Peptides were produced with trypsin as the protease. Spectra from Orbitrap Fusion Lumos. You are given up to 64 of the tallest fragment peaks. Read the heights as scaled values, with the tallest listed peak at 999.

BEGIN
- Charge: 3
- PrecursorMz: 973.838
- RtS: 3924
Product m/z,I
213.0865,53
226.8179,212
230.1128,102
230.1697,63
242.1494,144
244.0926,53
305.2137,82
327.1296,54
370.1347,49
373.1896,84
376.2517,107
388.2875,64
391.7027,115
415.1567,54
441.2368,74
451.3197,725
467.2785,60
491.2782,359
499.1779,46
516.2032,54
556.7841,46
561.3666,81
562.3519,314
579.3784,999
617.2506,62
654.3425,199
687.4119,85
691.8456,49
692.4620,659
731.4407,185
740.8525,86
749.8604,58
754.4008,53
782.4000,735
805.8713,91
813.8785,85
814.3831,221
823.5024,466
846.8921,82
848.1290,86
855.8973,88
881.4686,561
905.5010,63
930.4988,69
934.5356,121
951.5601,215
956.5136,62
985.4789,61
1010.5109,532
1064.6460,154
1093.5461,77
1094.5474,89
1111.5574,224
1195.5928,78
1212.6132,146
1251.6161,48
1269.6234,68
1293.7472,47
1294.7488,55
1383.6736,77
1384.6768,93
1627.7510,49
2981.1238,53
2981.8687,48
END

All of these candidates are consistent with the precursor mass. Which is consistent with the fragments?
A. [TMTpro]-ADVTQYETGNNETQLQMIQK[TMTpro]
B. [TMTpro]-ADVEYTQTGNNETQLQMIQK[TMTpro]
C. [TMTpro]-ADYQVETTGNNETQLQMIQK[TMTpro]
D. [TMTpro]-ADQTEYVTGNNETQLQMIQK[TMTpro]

[TMTpro]-ADYQVETTGNNETQLQMIQK[TMTpro], candidate C.

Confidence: very high, 99%
Matched peaks: 579.3784 y2; 782.4000 b4; 451.3197 y1; 692.4620 y3; 881.4686 b5; 1010.5109 b6; 823.5024 y4; 491.2782 b2; 562.3519 y2-NH3; 1111.5574 b7; 951.5601 y5; 654.3425 b3; 1064.6460 y6; 1212.6132 b8; 242.1494 int. QL; 934.5356 y5-NH3; 376.2517 b1; 230.1128 int. TQ; 1384.6768 b10 isotope; 1094.5474 b7-H2O isotope; 373.1896 int. LQM; 305.2137 whole tag; 561.3666 y2-H2O; 1093.5461 b7-H2O; 1383.6736 b10; 1269.6234 b9; 1294.7488 y8 isotope; 415.1567 int. GNNE; 244.0926 int. NE; 754.4008 a4; 1251.6161 b9-H2O; 1293.7472 y8